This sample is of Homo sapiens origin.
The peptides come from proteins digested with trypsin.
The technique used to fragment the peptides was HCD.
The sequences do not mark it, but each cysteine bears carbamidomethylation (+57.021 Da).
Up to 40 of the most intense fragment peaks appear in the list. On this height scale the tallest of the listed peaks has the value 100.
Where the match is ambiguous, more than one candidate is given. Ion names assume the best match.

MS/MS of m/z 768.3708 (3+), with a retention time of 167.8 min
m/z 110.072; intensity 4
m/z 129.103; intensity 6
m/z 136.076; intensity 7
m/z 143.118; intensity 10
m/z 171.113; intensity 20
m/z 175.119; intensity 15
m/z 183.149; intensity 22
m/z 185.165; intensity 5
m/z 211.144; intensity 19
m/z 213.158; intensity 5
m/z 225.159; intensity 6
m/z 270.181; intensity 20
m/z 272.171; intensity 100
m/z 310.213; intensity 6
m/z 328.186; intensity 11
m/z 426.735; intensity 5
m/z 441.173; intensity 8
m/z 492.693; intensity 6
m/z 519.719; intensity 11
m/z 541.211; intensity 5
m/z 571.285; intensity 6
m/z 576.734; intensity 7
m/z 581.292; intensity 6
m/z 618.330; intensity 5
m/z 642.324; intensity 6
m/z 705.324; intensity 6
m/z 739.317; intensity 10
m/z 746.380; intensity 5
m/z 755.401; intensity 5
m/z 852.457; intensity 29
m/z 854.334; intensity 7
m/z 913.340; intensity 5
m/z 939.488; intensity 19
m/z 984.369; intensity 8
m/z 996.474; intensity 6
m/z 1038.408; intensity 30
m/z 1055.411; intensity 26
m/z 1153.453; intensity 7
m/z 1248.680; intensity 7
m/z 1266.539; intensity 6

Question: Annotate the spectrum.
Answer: 272.17 y2 | 852.46 y8 | 1055.41 b10 | 183.15 internal PI-CO | 939.49 y9 | 211.14 internal PI | 175.12 y1 | 441.17 b4 | 984.37 b9 | 576.73 b11++ | 1248.68 y12 | 571.29 y5 | 996.47 y19++ | 581.29 internal PLASPD | 492.69 b9++ | 310.21 internal PIV | 642.32 y6 | 185.17 internal IV-CO | 755.40 y7 | 213.16 internal IV | 913.34 b8 | 426.74 y8++ | 110.07 immonium H

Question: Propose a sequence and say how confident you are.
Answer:
  SSHEPMEDAAPIVSPLASPDPR, 99%